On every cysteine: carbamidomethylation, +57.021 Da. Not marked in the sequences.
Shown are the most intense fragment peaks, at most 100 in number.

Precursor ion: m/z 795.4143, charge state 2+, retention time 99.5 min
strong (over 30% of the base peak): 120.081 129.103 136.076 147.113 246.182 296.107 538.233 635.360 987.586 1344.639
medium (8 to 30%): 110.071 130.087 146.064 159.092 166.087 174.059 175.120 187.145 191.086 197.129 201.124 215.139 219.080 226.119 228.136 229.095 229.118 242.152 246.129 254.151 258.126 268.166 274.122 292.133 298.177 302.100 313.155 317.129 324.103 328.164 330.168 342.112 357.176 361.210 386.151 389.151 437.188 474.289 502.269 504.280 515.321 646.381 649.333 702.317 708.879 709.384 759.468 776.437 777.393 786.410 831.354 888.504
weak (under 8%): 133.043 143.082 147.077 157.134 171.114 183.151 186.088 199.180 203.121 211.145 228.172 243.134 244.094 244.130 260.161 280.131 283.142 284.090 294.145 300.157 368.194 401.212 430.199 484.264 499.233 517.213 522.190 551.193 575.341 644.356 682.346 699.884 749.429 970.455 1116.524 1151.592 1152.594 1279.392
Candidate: (ac)-MEGDKVEIATLDVK (99%)
Mods: acetylation on the N-terminus; Elemental formula: C68H116N16O25S; Monoisotopic mass: 1588.8018 Da; Precursor mass error: +7.7 ppm; Bond coverage: 11 of 13; Species: Nematostella vectensis; Order not fixed by the main ion series: G3-K5
Fragment annotation: y1-H2O at 129.103, y2 at 246.182, y1 at 147.113, b12 at 1344.639, y9 at 987.586, y12-H2O²⁺ at 635.360, b3-H2O at 342.112, y8 at 888.504, y1-NH3 at 130.087, b1 at 174.059, b6 at 702.317, int(TLD) at 330.168, y6 at 646.381, y3 at 361.210, int(EGD) at 302.100, parent-H2O²⁺ at 786.410, y13²⁺+i at 709.384, y13²⁺ at 708.879, y7 at 759.468, b7 at 831.354, a1 at 146.064, y4 at 474.289, b9-H2O²⁺ at 499.233, int(EGD-H2O) at 284.090, y5 at 575.341, y12²⁺ at 644.356, y2-H2O at 228.172, y13-H2O²⁺ at 699.884, b10 at 1116.524

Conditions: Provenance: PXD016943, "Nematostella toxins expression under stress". The sample originates from Nematostella vectensis. Peptides were produced with trypsin as the protease. MS instrument: Q Exactive | fragmentation: HCD.